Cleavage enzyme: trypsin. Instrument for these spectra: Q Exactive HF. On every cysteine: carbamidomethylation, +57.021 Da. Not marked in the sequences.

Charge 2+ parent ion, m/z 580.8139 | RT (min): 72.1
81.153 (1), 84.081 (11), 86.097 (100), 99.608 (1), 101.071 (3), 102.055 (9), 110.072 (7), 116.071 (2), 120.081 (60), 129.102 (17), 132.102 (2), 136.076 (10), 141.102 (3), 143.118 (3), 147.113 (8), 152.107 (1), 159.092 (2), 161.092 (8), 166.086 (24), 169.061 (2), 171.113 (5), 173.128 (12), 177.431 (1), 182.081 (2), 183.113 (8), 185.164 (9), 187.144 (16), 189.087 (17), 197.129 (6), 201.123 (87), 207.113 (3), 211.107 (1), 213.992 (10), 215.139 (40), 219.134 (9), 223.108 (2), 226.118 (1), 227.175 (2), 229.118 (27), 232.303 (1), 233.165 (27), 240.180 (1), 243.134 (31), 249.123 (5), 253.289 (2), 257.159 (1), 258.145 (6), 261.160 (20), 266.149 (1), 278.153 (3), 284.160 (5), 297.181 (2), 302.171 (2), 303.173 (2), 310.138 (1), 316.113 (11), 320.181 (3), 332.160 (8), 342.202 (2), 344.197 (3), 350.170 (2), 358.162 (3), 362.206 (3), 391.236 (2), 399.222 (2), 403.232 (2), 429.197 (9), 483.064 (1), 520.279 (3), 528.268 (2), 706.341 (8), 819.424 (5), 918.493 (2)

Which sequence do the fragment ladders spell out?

Since the precursor at m/z 580.8139 has charge 2+, its neutral mass is 1159.613 Da.

For the y series, read from the C-terminus and start from water plus a proton (19.018):
y1 147.113: +128.095 = K
y2 278.153: +131.040 = M
y3 391.236: +113.083 = L/I
y4 520.279: +129.043 = E
y(n) 706.341: +186.062 = a gap (could be W, or A + D, or E + G, in either order)
y(n) 819.424: +113.083 = L/I
y(n) 918.493: +99.069 = V
Final y -> MH+: 242.13 = a gap (could be E + L/I, or K + N, in either order)

Start at 1.007 (a proton) and follow the b series from the N-terminus:
b2 243.134: +242.127 = a gap (could be E + L/I, or K + N, in either order)
b3 342.202: +99.068 = V

What the steps support is [gap 242.127]VL[gap 186.062]ELMK; they leave the rest open. L = Leu or Ile.

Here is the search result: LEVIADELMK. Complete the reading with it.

242.127 = LE (calculated 242.127)
186.062 = AD (calculated 186.064)
Calculated mass 1159.616 Da; observed 1159.613 Da.

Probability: 0.99
Assignments:
147.113  y1
278.153  y2
391.236  y3
520.279  y4
706.341  y6
819.424  y7
918.493  y8
243.134  b2
342.202  b3
129.102  y1-H2O
215.139  a2
316.113  int ADE
358.162  int DEL
399.222  int VIAD
429.197  int IADE
84.081  immonium K-NH3
86.097  immonium L/I
102.055  immonium E